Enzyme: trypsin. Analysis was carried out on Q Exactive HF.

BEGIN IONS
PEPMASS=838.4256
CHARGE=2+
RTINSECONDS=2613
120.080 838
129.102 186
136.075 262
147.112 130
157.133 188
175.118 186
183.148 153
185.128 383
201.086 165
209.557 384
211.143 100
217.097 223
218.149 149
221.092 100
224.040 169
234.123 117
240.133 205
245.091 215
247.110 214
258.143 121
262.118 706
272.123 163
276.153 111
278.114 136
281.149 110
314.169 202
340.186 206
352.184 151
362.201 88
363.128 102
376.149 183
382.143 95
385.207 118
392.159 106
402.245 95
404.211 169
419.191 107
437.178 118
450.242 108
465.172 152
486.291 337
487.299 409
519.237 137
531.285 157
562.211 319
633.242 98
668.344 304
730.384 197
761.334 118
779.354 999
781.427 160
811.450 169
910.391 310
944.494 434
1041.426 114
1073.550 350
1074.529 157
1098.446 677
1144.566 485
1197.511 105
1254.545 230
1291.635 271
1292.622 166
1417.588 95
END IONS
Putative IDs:
1. LAEAFAEYLHEQVR - 0.99
Modified residues: none
Molecular formula: C76H114N20O23
Monoisotopic mass: 1674.8366 Da
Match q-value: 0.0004
Precursor neutral mass: 1674.837 Da
Annotation: 175.118 y1 +R | 402.245 y3 +QV | 531.285 y4 +E | 668.344 y5 +H | 781.427 y6 +L | 944.494 y7 +Y | 1144.566 y9 +AE | 1291.635 y10 +F | 185.128 b2 +LA | 314.169 b3 +E | 385.207 b4 +A | 157.133 a2 | 272.123 internal AEA | 419.191 internal AEAF | 120.080 immonium F | 136.075 immonium Y